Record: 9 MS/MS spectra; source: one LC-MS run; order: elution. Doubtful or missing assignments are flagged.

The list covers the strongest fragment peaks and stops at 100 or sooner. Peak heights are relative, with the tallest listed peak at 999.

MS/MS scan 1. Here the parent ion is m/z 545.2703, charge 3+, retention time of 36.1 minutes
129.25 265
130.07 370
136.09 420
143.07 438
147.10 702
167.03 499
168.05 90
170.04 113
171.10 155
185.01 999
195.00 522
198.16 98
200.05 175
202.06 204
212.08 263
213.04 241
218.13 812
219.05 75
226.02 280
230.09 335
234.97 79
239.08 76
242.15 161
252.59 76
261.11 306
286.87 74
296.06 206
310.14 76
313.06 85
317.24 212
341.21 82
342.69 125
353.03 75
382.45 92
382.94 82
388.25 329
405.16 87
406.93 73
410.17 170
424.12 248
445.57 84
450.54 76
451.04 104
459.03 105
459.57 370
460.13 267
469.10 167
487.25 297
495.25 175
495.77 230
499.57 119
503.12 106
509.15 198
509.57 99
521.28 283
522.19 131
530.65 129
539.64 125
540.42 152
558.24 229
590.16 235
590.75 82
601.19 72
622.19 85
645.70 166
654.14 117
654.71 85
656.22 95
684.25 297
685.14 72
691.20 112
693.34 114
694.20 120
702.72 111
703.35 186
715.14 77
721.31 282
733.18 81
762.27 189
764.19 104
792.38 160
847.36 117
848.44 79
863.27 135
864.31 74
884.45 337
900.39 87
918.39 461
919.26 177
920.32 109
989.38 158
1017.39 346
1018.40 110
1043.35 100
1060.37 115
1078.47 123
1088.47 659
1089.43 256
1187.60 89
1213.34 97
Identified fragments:
ion	m/z
y2	218.13
y1	147.10
immonium Y	136.09
y1-NH3	130.07
y8	884.45
b2	230.09
y4	388.25
y5	487.25
y7	721.31
b2-H2O	212.08
y6	558.24
y3	317.24
a2	202.06
y9	1078.47
y10 2+	590.75
b3-NH3	310.14
Top candidate: DNPQTH[+57.0215]YYAVAVAK (confidence 75%)

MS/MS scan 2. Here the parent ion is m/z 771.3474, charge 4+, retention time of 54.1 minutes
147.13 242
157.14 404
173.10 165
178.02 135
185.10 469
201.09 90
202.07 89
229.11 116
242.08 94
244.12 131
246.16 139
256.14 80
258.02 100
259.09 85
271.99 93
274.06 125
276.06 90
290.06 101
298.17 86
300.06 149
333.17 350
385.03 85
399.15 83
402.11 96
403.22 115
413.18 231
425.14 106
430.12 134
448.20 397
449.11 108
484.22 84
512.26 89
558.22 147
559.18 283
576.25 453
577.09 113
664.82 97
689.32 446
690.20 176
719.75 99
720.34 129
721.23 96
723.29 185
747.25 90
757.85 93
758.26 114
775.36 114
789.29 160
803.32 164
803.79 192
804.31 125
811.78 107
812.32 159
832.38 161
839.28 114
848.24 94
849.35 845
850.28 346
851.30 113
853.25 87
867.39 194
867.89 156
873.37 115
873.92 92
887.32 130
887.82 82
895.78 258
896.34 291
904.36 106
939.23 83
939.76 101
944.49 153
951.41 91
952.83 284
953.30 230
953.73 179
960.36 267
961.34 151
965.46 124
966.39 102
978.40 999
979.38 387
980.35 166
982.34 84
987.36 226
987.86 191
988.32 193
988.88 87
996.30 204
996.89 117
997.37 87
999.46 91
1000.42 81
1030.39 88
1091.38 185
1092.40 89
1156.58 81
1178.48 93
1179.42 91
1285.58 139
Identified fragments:
ion	m/z
y8	978.40
y7	849.35
b2	185.10
y5	576.25
y6	689.32
a2	157.14
y4	448.20
y8 13C	979.38
y3	333.17
y7 13C	850.28
b16 2+	952.83
y5-NH3	559.18
y8-H2O	960.36
y1	147.13
b4	413.18
b14 2+	867.39
b12 2+	723.29
y9	1091.38
y6 13C	690.20
b13 2+	803.32
y7-NH3	832.38
y5-H2O	558.22
b11	1285.58
b7	720.34
y5 13C	577.09
y4 13C	449.11
y10	1178.48
y2	276.06
y9 13C	1092.40
b5	512.26
b3	298.17
b10	1156.58
Top candidate: LALDVAHIH[+57.0215]EEC[+57.0215]C[+57.0215]QGNSLEC[+57.0215]LQDGEK (confidence 35%); LALDVAHIHE[+57.0215]EC[+57.0215]C[+57.0215]QGNSLEC[+57.0215]LQDGEK (confidence 15%); LALDVAH[+57.0215]IHEEC[+57.0215]C[+57.0215]QGNSLEC[+57.0215]LQDGEK (confidence 15%); LALDVAHIHEE[+57.0215]C[+57.0215]C[+57.0215]QGNSLEC[+57.0215]LQDGEK (confidence 5%)

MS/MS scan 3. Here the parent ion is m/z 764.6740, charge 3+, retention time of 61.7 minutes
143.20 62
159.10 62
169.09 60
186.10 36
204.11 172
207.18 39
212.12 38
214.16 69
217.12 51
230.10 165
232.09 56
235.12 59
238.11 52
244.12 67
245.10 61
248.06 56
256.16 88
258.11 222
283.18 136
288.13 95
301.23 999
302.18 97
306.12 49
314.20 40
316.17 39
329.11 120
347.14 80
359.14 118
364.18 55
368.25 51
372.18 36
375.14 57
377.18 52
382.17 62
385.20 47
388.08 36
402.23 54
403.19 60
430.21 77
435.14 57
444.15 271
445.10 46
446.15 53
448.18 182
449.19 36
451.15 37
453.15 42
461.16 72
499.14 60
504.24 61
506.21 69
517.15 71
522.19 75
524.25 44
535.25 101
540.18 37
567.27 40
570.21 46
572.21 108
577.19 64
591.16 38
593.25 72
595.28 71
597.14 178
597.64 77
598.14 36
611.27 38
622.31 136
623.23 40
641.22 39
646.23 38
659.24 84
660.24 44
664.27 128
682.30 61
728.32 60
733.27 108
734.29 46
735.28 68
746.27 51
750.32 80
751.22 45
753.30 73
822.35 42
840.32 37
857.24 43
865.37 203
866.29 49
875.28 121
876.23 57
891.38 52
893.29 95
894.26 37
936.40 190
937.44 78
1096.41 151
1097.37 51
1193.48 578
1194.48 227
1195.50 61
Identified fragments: -
Top candidate: no confident match

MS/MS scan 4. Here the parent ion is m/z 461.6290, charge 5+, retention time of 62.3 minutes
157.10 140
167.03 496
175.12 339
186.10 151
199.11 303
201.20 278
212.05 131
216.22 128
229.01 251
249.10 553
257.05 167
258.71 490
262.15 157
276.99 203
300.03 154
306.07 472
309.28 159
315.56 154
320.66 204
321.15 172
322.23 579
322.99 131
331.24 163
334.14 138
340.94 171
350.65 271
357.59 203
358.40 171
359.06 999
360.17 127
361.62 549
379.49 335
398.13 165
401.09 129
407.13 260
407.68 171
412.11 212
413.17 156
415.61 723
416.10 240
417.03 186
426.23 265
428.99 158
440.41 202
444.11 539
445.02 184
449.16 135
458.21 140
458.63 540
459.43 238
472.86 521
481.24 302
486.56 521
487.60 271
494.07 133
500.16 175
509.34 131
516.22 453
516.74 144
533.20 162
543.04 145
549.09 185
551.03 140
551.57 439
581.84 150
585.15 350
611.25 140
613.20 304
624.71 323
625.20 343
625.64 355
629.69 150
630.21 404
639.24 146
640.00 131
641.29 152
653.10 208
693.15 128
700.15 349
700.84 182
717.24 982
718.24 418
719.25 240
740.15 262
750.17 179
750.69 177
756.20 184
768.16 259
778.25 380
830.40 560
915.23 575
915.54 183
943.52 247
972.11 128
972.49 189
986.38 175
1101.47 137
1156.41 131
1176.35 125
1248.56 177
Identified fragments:
ion	m/z
y5	717.24
y2	322.23
b7	915.23
y6	830.40
a2	249.10
y3 2+	258.71
y3	516.22
y5 13C	718.24
y4	630.21
b6	778.25
b10 2+	625.20
y1	175.12
y7	943.52
b2	276.99
b10	1248.56
Top candidate: FETDREHFADLLLSNH[+57.0215]FR (confidence 75%)

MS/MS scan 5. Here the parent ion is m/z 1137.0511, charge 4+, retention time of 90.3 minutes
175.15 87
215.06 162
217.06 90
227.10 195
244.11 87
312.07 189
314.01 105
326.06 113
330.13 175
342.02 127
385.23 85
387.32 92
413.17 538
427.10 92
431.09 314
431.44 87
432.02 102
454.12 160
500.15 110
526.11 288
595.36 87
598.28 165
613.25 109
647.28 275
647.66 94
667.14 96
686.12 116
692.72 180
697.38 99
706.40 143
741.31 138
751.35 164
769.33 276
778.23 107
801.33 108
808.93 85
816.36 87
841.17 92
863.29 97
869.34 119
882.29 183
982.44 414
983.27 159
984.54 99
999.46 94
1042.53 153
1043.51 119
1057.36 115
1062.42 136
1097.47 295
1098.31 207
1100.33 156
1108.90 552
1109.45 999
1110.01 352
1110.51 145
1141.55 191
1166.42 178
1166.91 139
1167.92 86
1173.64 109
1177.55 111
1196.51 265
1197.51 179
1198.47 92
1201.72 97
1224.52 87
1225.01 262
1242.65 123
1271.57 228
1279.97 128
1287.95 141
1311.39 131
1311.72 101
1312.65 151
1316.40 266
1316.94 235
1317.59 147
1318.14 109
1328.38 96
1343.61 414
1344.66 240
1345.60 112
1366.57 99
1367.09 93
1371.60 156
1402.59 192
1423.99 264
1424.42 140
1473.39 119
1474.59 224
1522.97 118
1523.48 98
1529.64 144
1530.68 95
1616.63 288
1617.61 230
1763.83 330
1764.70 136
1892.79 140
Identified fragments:
ion	m/z
y18 2+	1109.45
b4-H2O	413.17
y11	1343.61
y8	982.44
y14	1763.83
b4	431.09
y9	1097.47
y13	1616.63
y6	769.33
y22 2+	1316.40
y10	1196.51
y11 13C	1344.66
y13 13C	1617.61
y9 13C	1098.31
b13	1402.59
b11	1141.55
b3-H2O	312.07
y10 13C	1197.51
b3	330.13
y6-H2O or b14 2+	751.35
y8 13C	983.27
b10	1042.53
y12	1529.64
y21 2+	1287.95
y14 13C	1764.70
b12	1242.65
y25 2+	1473.39
b10 13C	1043.51
y26 2+	1522.97
b6-H2O	613.25
y12 13C	1530.68
b2	217.06
y1	175.15
b8	816.36
y20 2+ or b12-H2O	1224.52
y6 2+	385.23
y13 2+	808.93
Top candidate: DTLTISGKPEVTC[+57.0215]VVVDVGQDDPEVQFSWFVDNVEVH[+57.0215]TAR (confidence 50%); DTLTISGKPEVTC[+57.0215]VVVDVGQDDPEVQFSWFVDNVE[+57.0215]VHTAR (confidence 20%)

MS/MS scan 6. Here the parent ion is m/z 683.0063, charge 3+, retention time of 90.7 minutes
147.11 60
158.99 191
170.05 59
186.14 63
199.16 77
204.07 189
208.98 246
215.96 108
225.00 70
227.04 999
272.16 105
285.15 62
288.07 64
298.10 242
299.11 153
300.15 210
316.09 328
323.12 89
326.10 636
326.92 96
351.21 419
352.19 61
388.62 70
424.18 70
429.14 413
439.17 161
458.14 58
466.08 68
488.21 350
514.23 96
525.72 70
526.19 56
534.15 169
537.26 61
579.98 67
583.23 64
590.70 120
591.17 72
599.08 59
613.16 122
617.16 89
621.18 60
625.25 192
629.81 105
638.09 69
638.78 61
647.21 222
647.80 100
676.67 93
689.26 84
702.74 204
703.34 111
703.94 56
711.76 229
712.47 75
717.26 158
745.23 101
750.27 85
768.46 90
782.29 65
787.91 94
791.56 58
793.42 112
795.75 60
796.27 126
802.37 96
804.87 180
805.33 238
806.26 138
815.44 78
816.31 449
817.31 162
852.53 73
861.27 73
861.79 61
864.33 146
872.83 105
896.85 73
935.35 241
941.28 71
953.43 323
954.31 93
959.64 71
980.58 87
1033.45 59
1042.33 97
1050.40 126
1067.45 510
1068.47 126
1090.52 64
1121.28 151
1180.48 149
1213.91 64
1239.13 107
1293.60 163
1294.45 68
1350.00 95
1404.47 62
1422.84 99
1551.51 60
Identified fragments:
ion	m/z
b2	227.04
b3	326.10
y9	1067.45
y7	816.31
y3	351.21
y4	488.21
y8	953.43
b2-H2O	208.98
a3	298.10
y13 2+	805.33
y12 2+	711.76
y11 2+	647.21
b5	625.25
immonium W	158.99
y2	204.07
y9 2+	534.15
y11	1293.60
y7 13C	817.31
b4	439.17
y10	1180.48
y9 13C	1068.47
y9-NH3	1050.40
y10 2+	590.70
y6	745.23
y8 13C	954.31
y5	617.16
b8	980.58
a2	199.16
y14-H2O 2+	852.53
y14 2+	861.27
y16 2+	959.64
y11 13C	1294.45
y2-H2O	186.14
y3 13C	352.19
y1	147.11
Top candidate: ED[-18.0106]VIWELLNHAQEHFGK (confidence 80%); E[-18.0106]DVIWELLNHAQEHFGK (confidence 10%)

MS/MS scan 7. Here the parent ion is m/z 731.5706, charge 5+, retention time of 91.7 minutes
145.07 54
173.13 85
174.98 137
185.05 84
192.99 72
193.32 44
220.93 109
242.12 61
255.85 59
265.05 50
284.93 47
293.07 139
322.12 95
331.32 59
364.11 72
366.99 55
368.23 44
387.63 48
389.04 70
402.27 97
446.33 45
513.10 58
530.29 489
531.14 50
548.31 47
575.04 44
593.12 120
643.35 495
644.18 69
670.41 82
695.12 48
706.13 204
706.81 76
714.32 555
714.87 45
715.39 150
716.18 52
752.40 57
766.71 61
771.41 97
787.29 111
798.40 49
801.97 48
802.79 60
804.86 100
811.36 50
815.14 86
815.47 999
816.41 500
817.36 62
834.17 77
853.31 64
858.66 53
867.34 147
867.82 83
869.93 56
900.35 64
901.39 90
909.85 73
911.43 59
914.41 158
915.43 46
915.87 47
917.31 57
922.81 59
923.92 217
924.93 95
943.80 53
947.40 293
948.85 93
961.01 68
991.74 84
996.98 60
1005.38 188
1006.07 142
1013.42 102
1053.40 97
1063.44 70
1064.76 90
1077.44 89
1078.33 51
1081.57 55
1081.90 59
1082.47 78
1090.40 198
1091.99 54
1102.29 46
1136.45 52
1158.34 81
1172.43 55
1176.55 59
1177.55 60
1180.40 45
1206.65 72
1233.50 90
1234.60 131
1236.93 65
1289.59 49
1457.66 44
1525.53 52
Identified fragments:
ion	m/z
y7	815.47
y6	714.32
y7 13C	816.41
y5	643.35
y4	530.29
b9	947.40
b7	706.13
y8	914.41
y1 or a2	174.98
b6	593.12
y3	402.27
y5 2+	322.12
y9	1077.44
b2-H2O	185.05
b8	834.17
y10	1206.65
b4	389.04
y5 13C	644.18
y9 13C	1078.33
y4 13C	531.14
y7-NH3	798.40
y8 13C	915.43
b6-H2O	575.04
Top candidate: DSADGFLKIPSKM[+57.0215]DFELYLGYEYVTALQNLR (confidence 40%); DSADGFLKIPSKMDFE[+57.0215]LYLGYEYVTALQNLR (confidence 10%); DSADGFLKIPSKMD[+57.0215]FELYLGYEYVTALQNLR (confidence 10%); DSADGFLKIPSK[+57.0215]MDFELYLGYEYVTALQNLR (confidence 10%)

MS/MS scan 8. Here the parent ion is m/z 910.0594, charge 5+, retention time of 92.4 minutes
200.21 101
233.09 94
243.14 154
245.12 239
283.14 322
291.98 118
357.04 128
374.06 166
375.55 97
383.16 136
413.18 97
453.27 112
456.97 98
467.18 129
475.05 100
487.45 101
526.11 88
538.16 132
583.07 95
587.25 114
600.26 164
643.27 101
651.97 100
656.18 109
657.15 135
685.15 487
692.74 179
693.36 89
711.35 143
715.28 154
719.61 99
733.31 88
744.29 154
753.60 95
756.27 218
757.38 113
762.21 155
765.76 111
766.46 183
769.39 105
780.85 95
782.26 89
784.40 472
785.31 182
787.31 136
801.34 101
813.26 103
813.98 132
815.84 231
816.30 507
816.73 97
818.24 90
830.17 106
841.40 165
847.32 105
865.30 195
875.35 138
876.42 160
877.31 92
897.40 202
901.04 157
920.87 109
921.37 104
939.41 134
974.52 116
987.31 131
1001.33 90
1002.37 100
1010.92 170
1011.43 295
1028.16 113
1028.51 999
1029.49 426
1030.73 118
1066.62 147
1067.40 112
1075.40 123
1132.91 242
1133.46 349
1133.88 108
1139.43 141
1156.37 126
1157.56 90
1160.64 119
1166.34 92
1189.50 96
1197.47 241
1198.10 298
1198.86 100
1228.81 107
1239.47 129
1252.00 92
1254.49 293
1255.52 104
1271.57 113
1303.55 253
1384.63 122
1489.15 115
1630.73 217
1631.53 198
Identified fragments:
ion	m/z
y8	1028.51
y13 2+	816.30
b6	685.15
b7	784.40
y8 13C	1029.49
y18 2+ or b20-NH3 2+	1133.46
y21 2+	1303.55
y19 2+	1197.47
y13	1630.73
b7 13C	785.31
b10	1066.62
y3	383.16
b5	538.16
b4	467.18
y9	1156.37
y11	1384.63
y6-NH3	801.34
b2-H2O	233.09
y6	818.24
y9 13C	1157.56
Top candidate: LHTDAFVPGQPFELQFLVLEN[+0.9840]EYQVFVNNKPIC[+57.0215]QFAHR (confidence 75%); LHTDAFVPGQPFELQFLVLENEYQ[+0.9840]VFVNNKPIC[+57.0215]QFAHR (confidence 5%)

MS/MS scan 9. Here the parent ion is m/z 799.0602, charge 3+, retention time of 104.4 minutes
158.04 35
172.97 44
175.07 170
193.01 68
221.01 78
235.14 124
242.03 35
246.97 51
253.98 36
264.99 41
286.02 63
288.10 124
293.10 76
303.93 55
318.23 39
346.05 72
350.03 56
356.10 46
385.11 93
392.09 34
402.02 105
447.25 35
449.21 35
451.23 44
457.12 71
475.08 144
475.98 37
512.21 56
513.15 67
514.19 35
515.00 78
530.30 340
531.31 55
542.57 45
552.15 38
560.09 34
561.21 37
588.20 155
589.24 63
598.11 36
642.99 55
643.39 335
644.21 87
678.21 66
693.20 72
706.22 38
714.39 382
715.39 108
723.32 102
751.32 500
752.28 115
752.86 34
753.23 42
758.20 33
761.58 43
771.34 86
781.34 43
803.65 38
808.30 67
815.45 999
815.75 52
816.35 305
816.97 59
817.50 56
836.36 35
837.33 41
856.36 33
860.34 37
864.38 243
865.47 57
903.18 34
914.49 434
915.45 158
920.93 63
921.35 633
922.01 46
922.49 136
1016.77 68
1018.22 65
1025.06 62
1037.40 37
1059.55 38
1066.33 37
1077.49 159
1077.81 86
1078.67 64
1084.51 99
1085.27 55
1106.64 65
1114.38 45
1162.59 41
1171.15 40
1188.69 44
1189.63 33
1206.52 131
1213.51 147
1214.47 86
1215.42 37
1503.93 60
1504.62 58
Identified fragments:
ion	m/z
y7	815.45
y8	914.49
y6	714.39
y4	530.30
y5	643.39
y1	175.07
y9	1077.49
y8 13C	915.45
y10	1206.52
y2	288.10
y6 13C	715.39
y3	402.02
y3-NH3	385.11
y5 13C	644.21
b5	693.20
b2-H2O	286.02
y4-H2O	512.21
y4 13C	531.31
b3	451.23
y9-H2O	1059.55
y1-NH3	158.04
b6	856.36
Top candidate: [+57.0215]-MDFELYLGYEYVTALQNLR (confidence 40%); M[+57.0215]DFELYLGYEYVTALQNLR (confidence 20%); MD[+57.0215]FELYLGYEYVTALQNLR (confidence 15%)

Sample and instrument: The proteins underwent trypsin digestion. Note that fragmentation was by HCD. Fragment tolerance: 0.5 m/z.